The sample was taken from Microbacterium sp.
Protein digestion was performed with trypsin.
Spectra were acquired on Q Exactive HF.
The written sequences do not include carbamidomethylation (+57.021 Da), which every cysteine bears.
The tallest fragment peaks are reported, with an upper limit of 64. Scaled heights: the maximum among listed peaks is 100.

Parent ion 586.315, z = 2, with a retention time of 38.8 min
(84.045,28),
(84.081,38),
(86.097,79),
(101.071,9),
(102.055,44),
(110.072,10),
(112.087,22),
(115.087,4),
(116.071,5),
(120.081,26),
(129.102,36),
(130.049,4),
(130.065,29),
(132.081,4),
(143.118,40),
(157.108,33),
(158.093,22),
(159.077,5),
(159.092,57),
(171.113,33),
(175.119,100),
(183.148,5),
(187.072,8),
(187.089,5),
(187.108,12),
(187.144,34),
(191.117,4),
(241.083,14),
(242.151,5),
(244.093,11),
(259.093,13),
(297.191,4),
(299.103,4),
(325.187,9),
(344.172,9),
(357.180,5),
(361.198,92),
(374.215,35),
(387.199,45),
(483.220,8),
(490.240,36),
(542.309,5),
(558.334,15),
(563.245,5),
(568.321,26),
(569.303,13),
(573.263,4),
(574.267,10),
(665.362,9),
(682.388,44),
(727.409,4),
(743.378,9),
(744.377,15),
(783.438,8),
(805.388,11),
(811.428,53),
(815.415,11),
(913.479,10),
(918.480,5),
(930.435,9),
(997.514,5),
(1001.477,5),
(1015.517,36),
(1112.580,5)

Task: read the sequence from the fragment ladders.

At charge 2+, a precursor m/z of 586.315 gives a neutral mass of 1170.615 Da.

y ladder from the C-terminus, baseline water + proton = 19.018:
y1 175.119: +156.101 = R
y2 361.198: +186.079 = W
y3 490.240: +129.042 = E
y(n) 805.388: +315.148 = a stretch of undetermined residues
y(n) 918.480: +113.092 = L/I
y(n) 1015.517: +97.037 = P
Between the last y ion and the whole peptide (MH+): 156.11 = R

b series, N-terminal end first, starting from the mass of a proton (1.007):
b(n) 682.388: +681.381 = a stretch of undetermined residues
b(n) 811.428: +129.040 = E
b(n) 997.514: +186.086 = W
From the last b ion up to MH+ less water: 156.10 = R

The steps fix RPL[315.148]EWR, where a mass stands for residues that they leave open. L is written for L/I.

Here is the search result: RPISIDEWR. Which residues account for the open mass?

The gap of 315.148 is SID, calculated 315.143.
The peptide's calculated mass is 1170.615 Da.

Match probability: 0.99
Annotated peaks: y1 175.119, y2 361.198, y3 490.240, y6 805.388, y7 918.480, y8 1015.517, b6 682.388, b7 811.428, b8 997.514, y1-H2O 157.108, y1-NH3 158.093, y2-NH3 344.172, b6-NH3 665.362, a7 783.438, E-H2O immonium 84.045, L/I immonium 86.097, E immonium 102.055, R-NH3 immonium 112.087, W immonium 159.092